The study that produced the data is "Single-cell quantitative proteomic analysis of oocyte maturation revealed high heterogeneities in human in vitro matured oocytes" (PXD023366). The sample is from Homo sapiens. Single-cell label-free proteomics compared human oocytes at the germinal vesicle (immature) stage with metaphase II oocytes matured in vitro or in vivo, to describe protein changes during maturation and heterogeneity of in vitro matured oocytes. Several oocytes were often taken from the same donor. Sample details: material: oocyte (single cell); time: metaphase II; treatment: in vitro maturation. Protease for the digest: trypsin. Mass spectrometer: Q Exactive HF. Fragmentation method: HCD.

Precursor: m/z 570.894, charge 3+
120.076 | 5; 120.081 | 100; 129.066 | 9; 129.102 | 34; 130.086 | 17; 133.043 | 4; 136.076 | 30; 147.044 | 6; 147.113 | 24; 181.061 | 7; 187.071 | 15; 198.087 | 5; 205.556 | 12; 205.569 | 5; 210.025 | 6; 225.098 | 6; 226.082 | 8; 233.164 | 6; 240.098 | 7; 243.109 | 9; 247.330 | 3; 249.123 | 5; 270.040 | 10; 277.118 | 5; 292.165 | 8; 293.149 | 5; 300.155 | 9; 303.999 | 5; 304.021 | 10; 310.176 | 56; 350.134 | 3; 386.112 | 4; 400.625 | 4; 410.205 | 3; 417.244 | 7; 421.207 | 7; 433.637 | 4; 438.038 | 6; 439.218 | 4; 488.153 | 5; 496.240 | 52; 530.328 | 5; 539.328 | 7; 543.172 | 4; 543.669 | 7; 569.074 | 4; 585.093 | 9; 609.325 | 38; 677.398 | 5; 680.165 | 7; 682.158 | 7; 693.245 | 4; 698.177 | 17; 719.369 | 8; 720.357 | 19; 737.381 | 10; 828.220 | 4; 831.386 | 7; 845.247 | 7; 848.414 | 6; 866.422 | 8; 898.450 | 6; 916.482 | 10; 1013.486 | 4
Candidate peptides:
  QNC[Carbamidomethyl]ELFEQLGEYK with an iron(III) ion in place of three protons (+52.911 Da) (unlocalised) - fairly high, 90%
Protein match: Albumin (ALB, P02768); Taxon: Homo sapiens
Marked peaks: 120.081 -> immonium F; 310.176 -> y2; 496.240 -> y4; 609.325 -> y5; 129.102 -> y1-18; 136.076 -> immonium Y; 147.113 -> y1; 720.357 -> y6-17; 130.086 -> y1-17; 698.177 -> b5; 187.071 -> int(GE); 737.381 -> y6; 243.109 -> b2; 300.155 -> int(LGE); 585.093 -> b4; 292.165 -> y2-18; 719.369 -> y6-18; 866.422 -> y7; 226.082 -> b2-17; 680.165 -> b5-18; 845.247 -> b6; 421.207 -> y3-18; 848.414 -> y7-18; 225.098 -> b2-18; 277.118 -> int(FE); 293.149 -> y2-17; 249.123 -> int(FE-28); 386.112 -> b3-17; 828.220 -> b6-17; 439.218 -> y3; 1013.486 -> y8; 133.043 -> immonium C(cam); 350.134 -> int(GEY)